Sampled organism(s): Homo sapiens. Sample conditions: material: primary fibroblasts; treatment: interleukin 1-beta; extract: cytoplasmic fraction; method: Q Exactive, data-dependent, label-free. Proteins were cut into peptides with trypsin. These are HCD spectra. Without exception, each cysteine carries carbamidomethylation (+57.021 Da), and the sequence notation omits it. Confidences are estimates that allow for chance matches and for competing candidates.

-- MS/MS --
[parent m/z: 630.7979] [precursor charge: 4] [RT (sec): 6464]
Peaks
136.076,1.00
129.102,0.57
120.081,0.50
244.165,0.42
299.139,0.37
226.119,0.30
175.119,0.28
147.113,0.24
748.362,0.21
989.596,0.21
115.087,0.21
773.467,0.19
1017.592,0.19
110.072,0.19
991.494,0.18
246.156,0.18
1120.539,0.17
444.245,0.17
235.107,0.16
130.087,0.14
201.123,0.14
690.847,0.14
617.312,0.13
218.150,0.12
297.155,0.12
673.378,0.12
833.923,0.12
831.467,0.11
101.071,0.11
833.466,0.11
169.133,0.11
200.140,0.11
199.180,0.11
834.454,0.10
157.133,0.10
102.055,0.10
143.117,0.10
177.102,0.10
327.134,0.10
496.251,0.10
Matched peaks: 147.113 y1 +K, 831.467 y7, 991.494 y8 +C, 496.251 y8^2, 1120.539 y9 +E, 617.312 y10^2 +L, 690.847 y11^2 +F, 748.362 y12^2 +D, 327.134 b2 +YY, 129.102 y1-18, 130.087 y1-17, 299.139 a2, 226.119 int. PQ, 297.155 int. PQA, 101.071 imm Q, 102.055 imm E, 120.081 imm F, 136.076 imm Y
Match: YYSSEPQAVDFLECAEEARKK - 0.90
Elemental formula: C110H166N28O38S
Mass error: -0.5 ppm
Intensity explained: 57%
Bonds covered: 8 of 20
Protein: Plasminogen activator inhibitor 2 (SERPINB2, P05120)
Location: 148-168
Species: Homo sapiens
Precursor neutral mass: 2519.162 Da
Stretches of unproven order: S3-V9, A15-K20